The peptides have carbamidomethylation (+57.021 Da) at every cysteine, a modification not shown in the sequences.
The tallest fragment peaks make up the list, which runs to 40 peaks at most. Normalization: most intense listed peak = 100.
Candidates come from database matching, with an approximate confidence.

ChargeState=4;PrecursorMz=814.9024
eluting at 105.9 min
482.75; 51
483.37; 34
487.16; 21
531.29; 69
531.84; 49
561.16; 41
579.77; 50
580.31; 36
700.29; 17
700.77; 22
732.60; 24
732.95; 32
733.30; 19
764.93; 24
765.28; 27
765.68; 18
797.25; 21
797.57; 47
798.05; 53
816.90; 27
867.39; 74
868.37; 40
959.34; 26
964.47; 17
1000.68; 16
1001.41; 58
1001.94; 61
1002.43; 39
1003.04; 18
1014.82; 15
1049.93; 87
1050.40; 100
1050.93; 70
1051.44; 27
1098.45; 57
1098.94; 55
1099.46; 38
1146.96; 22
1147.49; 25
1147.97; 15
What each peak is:
b9++: 482.75
b10++: 531.29
y4: 561.16
b11++: 579.77
y19+++: 700.29
y6: 733.30
y21+++: 765.28
y22+++: 797.57
b8: 867.39
b8 13C: 868.37
y8: 959.34
b9: 964.47
b19++ or y27+++: 1000.68
y18++: 1001.94
y19++: 1050.40
y20++: 1098.45
y21++: 1147.49
Peptide matches:
#1 GSIQDRPLPPPPPCLPGYGGLKPEGDPECR 0.90
Formula: C142H222N40O44S2
Calculated monoisotopic mass: 3255.5805 Da
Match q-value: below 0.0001
Source protein: Embryonal Fyn-associated substrate (Efs, Q64355)
Taxon: Mus musculus
Order not shown by the fragments: G1-L8, P13-K22, P23-E24, G25-D26, P27-R30

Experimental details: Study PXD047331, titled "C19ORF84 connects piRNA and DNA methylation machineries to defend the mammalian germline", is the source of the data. The sample is from Mus musculus. Cleaved with trypsin. Mass spectrometer: Orbitrap Fusion Lumos. Fragmentation method: HCD. Fragments were measured at unit resolution, so match them within 0.5 m/z.